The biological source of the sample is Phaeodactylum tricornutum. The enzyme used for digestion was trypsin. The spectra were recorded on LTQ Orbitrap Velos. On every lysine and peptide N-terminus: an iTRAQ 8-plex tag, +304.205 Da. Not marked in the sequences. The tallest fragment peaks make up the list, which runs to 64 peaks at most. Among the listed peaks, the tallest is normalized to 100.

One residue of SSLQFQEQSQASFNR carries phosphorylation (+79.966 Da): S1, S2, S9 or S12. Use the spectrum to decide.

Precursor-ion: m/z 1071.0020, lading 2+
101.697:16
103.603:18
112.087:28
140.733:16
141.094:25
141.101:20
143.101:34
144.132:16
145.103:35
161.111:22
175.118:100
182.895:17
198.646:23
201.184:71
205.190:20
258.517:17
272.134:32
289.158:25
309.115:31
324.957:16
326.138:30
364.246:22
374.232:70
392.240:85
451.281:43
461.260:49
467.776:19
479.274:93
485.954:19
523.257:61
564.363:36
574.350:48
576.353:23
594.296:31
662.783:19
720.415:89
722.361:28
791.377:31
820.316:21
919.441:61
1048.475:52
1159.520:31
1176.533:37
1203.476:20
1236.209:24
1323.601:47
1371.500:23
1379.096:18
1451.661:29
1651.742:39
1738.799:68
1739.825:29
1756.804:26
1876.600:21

y4 at 523.257, y5 at 594.296 and y6 at 722.361 can be explained by S9 but not by S12. The assignment to S9 agrees with b2 at 479.274 and b4 at 720.415, while the assignment to S2 does not. S9 accounts for b1 at 392.240, b2 at 479.274 and b4 at 720.415, which S1 cannot do. Site: S9. Peptide: SSLQFQEQS(ph)QASFNR.

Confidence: almost certain, 99%
Assignments: 112.087 = Imm-R-NH3 | 175.118 = y1 | 272.134 = y2-NH3 | 289.158 = y2 | 364.246 = a1 | 392.240 = b1 | 451.281 = a2 | 461.260 = b2-H2O | 479.274 = b2 | 523.257 = y4 | 564.363 = a3 | 574.350 = b3-H2O | 594.296 = y5 | 720.415 = b4 | 722.361 = y6 | 791.377 = y7-H3PO4 | 919.441 = y8-H3PO4 | 1048.475 = y9-H3PO4 | 1176.533 = y10-H3PO4 | 1323.601 = y11-H3PO4 | 1451.661 = y12-H3PO4